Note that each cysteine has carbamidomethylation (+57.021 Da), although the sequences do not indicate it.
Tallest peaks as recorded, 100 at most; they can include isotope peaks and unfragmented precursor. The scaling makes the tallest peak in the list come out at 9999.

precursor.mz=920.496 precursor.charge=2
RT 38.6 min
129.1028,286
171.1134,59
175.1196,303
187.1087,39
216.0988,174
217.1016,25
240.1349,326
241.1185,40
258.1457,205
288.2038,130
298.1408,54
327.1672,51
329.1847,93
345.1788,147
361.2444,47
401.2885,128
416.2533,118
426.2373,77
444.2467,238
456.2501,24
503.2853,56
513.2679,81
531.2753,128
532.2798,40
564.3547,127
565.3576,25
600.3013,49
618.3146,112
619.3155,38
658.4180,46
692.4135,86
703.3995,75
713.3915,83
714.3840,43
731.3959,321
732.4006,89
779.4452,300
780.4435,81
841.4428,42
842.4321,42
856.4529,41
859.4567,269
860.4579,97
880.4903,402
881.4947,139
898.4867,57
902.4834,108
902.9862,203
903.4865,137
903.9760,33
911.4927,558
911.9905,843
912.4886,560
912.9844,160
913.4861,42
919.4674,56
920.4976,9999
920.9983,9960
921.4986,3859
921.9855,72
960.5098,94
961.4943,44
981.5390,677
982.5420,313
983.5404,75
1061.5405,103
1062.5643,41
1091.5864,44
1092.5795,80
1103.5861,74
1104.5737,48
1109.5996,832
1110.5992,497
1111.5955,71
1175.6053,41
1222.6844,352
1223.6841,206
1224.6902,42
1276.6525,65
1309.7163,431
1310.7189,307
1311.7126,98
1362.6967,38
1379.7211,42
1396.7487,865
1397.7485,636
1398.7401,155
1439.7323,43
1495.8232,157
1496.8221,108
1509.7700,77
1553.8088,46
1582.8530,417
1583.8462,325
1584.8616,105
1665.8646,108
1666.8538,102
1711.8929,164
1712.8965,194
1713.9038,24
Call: KESVSSLQTTSQYLIR - 0.99
Molecular formula: C79H134N22O28 | Monoisotopic mass: 1838.9738 Da | Share of listed intensity explained: 96% | Protein match: Glycoprotein integral membrane protein 1 (GINM1, Q9NU53) | Residues: 195-210 | Species: Homo sapiens | Order taken from the database: none
Labelled peaks: 175.1196 [y1] | 187.1087 [internal-SV] | 216.0988 [internal-SQ] | 217.1016 [internal-SQ iso1] | 240.1349 [b2-H2O] | 241.1185 [b2-NH3] | 258.1457 [b2] | 288.2038 [y2] | 327.1672 [b3-H2O] | 329.1847 [internal-SLQ] | 345.1788 [b3] | 401.2885 [y3] | 416.2533 [a4] | 426.2373 [b4-H2O] | 444.2467 [b4] | 503.2853 [a5] | 513.2679 [b5-H2O] | 531.2753 [b5] | 532.2798 [b5 iso1] | 564.3547 [y4] | 565.3576 [y4 iso1] | 600.3013 [b6-H2O] | 618.3146 [b6] | 619.3155 [b6 iso1] | 692.4135 [y5] | 703.3995 [a7] | 713.3915 [b7-H2O] | 731.3959 [b7] | 732.4006 [b7 iso1] | 779.4452 [y6] | 780.4435 [y6 iso1] | 841.4428 [b8-H2O] | 842.4321 [b8-NH3] | 856.4529 [y15 2+] | 859.4567 [b8] | 860.4579 [b8 iso1] | 880.4903 [y7] | 881.4947 [y7 iso1] | 911.4927 [precursor-H2O 2+] | 911.9905 [precursor-NH3 2+] | 912.4886 [precursor-NH3 2+ iso1] | 912.9844 [precursor-NH3 2+ iso2] | 913.4861 [precursor-NH3 2+ iso3] | 920.4976 [precursor 2+] | 920.9983 [precursor 2+ iso1] | 921.4986 [precursor 2+ iso2] | 960.5098 [b9] | 981.5390 [y8] | 982.5420 [y8 iso1] | 983.5404 [y8 iso2] | 1091.5864 [y9-H2O] | 1092.5795 [y9-NH3] | 1109.5996 [y9] | 1110.5992 [y9 iso1] | 1111.5955 [y9 iso2] | 1222.6844 [y10] | 1223.6841 [y10 iso1] | 1224.6902 [y10 iso2] | 1276.6525 [b12] | 1309.7163 [y11] | 1310.7189 [y11 iso1] | 1311.7126 [y11 iso2] | 1379.7211 [y12-NH3] | 1396.7487 [y12] | 1397.7485 [y12 iso1] | 1398.7401 [y12 iso2] | 1495.8232 [y13] | 1496.8221 [y13 iso1] | 1582.8530 [y14] | 1583.8462 [y14 iso1] | 1584.8616 [y14 iso2] | 1665.8646 [b15] | 1666.8538 [b15 iso1] | 1711.8929 [y15] | 1712.8965 [y15 iso1] | 1713.9038 [y15 iso2]

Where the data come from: The sample under study is from Homo sapiens. Proteolytic enzyme: trypsin. The peptide ions were fragmented by HCD.